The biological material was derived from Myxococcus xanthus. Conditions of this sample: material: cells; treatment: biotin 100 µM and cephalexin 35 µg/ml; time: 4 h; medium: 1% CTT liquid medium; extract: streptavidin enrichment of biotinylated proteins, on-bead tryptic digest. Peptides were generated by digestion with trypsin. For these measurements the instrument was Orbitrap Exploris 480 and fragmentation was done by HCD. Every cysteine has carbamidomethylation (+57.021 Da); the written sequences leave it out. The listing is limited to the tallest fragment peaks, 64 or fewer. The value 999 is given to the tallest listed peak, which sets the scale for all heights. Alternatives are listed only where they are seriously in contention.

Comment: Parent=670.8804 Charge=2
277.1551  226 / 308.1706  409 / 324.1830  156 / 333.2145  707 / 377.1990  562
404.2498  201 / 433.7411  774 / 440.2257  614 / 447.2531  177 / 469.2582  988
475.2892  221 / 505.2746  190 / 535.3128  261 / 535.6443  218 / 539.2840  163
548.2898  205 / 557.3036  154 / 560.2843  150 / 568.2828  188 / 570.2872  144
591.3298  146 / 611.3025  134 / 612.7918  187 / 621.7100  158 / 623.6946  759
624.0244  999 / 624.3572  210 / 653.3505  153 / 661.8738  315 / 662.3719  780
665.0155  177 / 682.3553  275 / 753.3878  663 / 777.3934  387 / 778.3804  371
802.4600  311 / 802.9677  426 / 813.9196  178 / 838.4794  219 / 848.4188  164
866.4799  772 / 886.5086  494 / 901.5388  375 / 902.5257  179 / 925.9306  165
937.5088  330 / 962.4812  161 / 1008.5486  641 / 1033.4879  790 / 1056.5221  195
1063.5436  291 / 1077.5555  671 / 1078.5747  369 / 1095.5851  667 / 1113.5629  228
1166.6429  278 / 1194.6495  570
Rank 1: RAPDIEALAASVK 0.99
Modifications: none; Chemical formula: C58H101N17O19; Calculated monoisotopic mass: 1339.7460 Da; Intensity explained: 55%; Backbone bonds with an ion: 9 of 12; Protein's organism: Myxococcus xanthus; Residues whose order the peaks leave open: R1-A2, P3-D4, I5-E6
Matched peaks:
- 308.1706: b3-NH3
- 333.2145: y3
- 377.1990: b7 2+
- 404.2498: y4
- 433.7411: b8 2+
- 440.2257: b4
- 469.2582: b9 2+
- 475.2892: y5
- 539.2840: b11-H2O 2+
- 548.2898: b11 2+
- 557.3036: y11 2+
- 661.8738: prec-H2O 2+
- 662.3719: prec-NH3 2+
- 682.3553: b6
- 753.3878: b7
- 838.4794: a8
- 866.4799: b8
- 901.5388: y9
- 937.5088: b9
- 1008.5486: b10
- 1077.5555: b11-H2O
- 1095.5851: b11
- 1166.6429: y12-H2O
- 1194.6495: b12